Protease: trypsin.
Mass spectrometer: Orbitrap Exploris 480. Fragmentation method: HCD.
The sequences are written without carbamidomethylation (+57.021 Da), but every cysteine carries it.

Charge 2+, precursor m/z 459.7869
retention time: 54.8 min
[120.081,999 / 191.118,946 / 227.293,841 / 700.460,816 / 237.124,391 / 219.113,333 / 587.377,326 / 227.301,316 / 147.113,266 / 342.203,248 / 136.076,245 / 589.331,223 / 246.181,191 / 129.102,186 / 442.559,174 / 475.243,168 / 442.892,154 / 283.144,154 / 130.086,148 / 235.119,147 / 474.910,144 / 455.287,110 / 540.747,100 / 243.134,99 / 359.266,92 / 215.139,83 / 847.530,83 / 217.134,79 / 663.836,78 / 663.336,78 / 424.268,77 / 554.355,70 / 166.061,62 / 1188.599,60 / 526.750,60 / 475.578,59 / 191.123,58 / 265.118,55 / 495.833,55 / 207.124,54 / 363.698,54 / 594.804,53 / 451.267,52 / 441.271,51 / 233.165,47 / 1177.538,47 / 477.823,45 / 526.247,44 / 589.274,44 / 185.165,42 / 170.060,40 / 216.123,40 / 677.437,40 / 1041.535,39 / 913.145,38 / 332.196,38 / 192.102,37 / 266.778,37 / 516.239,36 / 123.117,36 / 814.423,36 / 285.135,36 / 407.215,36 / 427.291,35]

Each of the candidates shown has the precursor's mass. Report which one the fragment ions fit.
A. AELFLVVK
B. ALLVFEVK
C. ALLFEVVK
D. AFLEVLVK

D, that is, AFLEVLVK.

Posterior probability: 99%
Interpreted peaks:
  120.08 imm(F)
  129.10 y1-H2O
  130.09 y1-NH3
  147.11 y1
  191.12 a2
  215.14 internal LE-CO
  219.11 b2
  243.13 internal LE
  246.18 y2
  332.20 b3
  342.20 internal LEV
  359.27 y3
  424.27 y7++
  441.27 internal EVLV
  455.29 internal LEVL
  587.38 y5
  700.46 y6
  847.53 y7